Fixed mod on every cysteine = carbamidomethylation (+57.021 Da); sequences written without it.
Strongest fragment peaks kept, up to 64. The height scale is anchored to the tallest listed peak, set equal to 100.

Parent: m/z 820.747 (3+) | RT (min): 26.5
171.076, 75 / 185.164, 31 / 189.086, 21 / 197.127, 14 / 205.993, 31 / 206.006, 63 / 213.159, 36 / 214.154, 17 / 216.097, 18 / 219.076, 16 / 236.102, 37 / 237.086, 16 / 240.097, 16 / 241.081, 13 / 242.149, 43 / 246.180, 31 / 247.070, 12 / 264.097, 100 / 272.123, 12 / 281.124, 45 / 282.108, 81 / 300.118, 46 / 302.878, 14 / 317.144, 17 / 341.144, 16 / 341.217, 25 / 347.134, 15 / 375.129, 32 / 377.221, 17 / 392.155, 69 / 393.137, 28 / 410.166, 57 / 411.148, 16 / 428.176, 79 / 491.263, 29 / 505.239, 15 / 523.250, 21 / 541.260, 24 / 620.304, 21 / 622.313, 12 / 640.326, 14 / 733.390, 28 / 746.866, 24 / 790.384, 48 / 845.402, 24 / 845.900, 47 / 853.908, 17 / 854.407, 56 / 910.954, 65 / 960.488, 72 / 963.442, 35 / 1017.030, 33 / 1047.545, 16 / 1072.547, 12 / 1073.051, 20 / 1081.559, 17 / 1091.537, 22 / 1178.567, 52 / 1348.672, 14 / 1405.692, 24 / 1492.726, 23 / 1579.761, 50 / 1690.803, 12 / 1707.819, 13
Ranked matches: no confident match
Neutral mass: 2459.219 Da

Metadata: The sample material stems from Mus musculus. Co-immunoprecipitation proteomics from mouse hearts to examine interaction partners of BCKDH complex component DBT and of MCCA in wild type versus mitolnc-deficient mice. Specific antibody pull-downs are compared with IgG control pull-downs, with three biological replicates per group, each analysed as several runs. Recorded for this sample: genotype: wild type; treatment: anti-DBT antibody pull-down. Protein cleavage by trypsin. Data were collected with HCD fragmentation on Q Exactive.